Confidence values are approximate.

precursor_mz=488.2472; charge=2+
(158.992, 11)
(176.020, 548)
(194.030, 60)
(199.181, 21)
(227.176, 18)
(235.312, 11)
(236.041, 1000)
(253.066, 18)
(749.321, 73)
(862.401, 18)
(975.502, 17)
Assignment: ILGDESWR, probability 0.90
Mass error: -2.4 ppm | Cleavages seen: 2 of 7 | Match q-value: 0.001 | Observed mass: 974.480 Da | Order not fixed by the main ion series: G3-R8
Matched peaks: y6 = 749.321, a2 = 199.181, b2 = 227.176, y7 = 862.401

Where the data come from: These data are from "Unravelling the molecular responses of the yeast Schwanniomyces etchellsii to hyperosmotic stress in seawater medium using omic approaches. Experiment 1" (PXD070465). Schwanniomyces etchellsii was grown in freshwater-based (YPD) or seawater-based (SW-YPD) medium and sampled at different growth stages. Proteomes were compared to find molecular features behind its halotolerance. Experimental condition: organism: Schwanniomyces etchellsii; strain: CECT 11406; material: yeast cells. The digestion used trypsin. Acquired on TripleTOF 6600+.